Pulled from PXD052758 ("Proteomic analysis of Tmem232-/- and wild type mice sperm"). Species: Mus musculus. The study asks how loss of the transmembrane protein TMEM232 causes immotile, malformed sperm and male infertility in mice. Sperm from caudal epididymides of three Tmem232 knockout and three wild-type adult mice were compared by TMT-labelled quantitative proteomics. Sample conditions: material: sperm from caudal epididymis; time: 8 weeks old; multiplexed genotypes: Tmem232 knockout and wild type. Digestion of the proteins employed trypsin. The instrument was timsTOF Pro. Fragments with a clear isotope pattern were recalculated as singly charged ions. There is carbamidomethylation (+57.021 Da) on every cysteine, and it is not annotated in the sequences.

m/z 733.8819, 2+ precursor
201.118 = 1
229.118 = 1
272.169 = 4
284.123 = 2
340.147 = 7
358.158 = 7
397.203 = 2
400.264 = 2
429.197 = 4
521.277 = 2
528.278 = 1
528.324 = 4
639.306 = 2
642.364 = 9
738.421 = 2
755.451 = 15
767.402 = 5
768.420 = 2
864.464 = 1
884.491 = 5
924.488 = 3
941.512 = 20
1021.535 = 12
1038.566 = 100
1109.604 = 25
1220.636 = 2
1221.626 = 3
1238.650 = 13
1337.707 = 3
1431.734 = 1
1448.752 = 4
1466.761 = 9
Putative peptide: EVEAPGELNQKPR
Certainty: almost certain
Runners-up: n/a
PTMs: none | Chemical formula: C62H103N19O22 | Calculated monoisotopic mass: 1465.7525 Da | Cleavages seen: 11 of 12 | Precursor neutral mass: 1465.749 Da | Stretches of unproven order: P12-R13
Ion assignments:
1038.566	y9
1109.604	y10
941.512	y8
755.451	y6
1238.650	y11
1021.535	y9-NH3
1466.761	parent
642.364	y5
358.158	b3
340.147	b3-H2O
884.491	y7
272.169	y2
429.197	b4
528.324	y4
1221.626	y11-NH3
1337.707	y12
924.488	y8-NH3
284.123	PGE internal
738.421	y6-NH3
639.306	PGELNQ internal
1220.636	y11-H2O
400.264	y3
229.118	b2